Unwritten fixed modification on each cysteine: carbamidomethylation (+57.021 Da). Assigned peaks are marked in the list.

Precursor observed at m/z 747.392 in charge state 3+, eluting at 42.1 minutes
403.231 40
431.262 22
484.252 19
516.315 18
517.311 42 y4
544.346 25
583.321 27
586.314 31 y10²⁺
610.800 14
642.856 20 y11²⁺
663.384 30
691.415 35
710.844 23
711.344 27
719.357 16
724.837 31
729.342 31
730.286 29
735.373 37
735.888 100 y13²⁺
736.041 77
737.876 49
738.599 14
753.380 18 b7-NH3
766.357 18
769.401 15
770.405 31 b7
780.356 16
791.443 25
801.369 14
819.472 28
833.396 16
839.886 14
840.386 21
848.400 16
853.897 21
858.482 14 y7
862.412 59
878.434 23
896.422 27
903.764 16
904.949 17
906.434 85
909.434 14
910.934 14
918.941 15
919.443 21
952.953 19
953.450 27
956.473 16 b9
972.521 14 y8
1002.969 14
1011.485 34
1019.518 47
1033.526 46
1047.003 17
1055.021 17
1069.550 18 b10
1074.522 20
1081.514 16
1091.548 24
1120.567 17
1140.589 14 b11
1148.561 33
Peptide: VDLNNTIGEIAQNNNLTQLR
Probability: 0.90
PTMs: none
Elemental formula: C93H158N30O34
Theoretical neutral mass: 2239.1557 Da
Backbone bonds with an ion: 7 of 19
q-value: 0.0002
From protein: 2,3-bisphosphoglycerate-independent phosphoglycerate mutase (gpmI, P64269)
Protein's organism: Staphylococcus aureus
Precursor neutral mass: 2239.154 Da

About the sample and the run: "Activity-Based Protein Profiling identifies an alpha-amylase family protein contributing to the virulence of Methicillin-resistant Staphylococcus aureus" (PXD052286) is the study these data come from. Species of origin: Staphylococcus aureus. Conditions of this sample: strain: USA300 JE2; material: cells; medium: tryptic soy agar with 100 mM MgCl2; time: 24 h growth; extract: streptavidin enrichment of probe-labelled proteins. Protein digestion was performed with trypsin. Spectra from LTQ Orbitrap, fragmentation method CID.